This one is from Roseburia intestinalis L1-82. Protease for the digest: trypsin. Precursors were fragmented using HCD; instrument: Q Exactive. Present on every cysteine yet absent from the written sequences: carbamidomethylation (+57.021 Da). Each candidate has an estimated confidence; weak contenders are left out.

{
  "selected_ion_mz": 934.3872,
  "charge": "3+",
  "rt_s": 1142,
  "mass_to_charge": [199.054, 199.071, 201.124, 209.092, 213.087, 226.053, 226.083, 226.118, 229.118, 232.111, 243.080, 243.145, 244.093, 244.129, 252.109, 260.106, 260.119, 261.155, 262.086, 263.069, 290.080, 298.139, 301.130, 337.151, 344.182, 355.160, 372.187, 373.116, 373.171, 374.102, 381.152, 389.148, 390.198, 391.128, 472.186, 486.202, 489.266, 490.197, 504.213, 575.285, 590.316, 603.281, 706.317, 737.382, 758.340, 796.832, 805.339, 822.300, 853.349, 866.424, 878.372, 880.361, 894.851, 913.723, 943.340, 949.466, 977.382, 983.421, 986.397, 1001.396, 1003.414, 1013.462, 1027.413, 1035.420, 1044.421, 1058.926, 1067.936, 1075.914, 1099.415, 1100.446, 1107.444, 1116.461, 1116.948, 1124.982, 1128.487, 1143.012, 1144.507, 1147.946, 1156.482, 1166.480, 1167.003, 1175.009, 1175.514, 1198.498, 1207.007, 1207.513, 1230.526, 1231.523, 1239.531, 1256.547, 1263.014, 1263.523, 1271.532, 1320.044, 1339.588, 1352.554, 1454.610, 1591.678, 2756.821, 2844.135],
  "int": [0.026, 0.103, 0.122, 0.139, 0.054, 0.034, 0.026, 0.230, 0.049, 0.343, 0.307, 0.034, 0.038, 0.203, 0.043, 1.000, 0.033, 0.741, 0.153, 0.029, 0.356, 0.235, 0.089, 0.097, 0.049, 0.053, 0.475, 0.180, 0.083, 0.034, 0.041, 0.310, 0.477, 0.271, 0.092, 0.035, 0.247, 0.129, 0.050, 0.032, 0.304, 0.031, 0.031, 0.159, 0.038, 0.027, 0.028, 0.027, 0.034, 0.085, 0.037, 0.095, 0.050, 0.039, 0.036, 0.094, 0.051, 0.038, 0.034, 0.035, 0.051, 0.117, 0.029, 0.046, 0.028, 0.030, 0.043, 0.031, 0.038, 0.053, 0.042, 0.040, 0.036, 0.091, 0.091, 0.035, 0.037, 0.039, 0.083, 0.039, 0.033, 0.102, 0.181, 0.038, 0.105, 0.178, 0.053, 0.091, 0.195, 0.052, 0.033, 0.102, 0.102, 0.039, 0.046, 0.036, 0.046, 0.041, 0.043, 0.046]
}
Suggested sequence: VCETLENHYHDM[Oxidation]QDM[Oxidation]EFTVENK (0.99)
Modifications: oxidation on M12 and oxidation on M15
Molecular formula: C116H173N31O44S3
Precursor error: -0.6 ppm
Bond coverage: 15 of 21
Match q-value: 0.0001
Taxon: Roseburia intestinalis
Precursor neutral mass: 2800.140 Da
Residues whose order the peaks leave open: V1-C2, N7-H8, Y9-M12, N21-K22
Fragment annotation:
  261.155 y_2
  390.198 y_3
  489.266 y_4
  590.316 y_5
  737.382 y_6
  866.424 y_7
  1013.462 y_8
  1128.487 y_9
  1256.547 y_10
  1035.420 y_16(2+)
  1156.482 y_18(2+)
  1207.007 y_19(2+)
  1271.532 y_20(2+)
  260.106 b_2
  389.148 b_3
  490.197 b_4
  603.281 b_5
  983.421 b_8
  894.851 b_14(2+)
  243.145 y_2-H2O
  244.129 y_2-NH3
  372.187 y_3-H2O
  373.171 y_3-NH3
  949.466 y_8-CH4SO
  1339.588 y_11-CH4SO
  1454.610 y_12-CH4SO
  1591.678 y_13-CH4SO
  1003.414 y_16-CH4SO(2+)
  1175.009 y_19-CH4SO(2+)
  1198.498 y_19-NH3(2+)
  1239.531 y_20-CH4SO(2+)
  1263.014 y_20-NH3(2+)
  472.186 b_4-H2O
  1147.946 b_18-H2O(2+)
  232.111 a_2
  575.285 a_5
  201.124 int(TV)
  226.083 int(EN-H2O)
  229.118 int(VE)
  244.093 int(EN)
  252.109 int(NH)
  262.086 int(CE-CO)
  263.069 int(DM[Oxidation])
  290.080 int(CE)
  301.130 int(HY)
  344.182 int(ETL)
  373.116 int(CET-H2O)
  381.152 int(ENH)
  391.128 int(CET)
  504.213 int(CETL)
  1175.514 y_19-CH4SO(2+)+i
  1207.513 y_19(2+)+i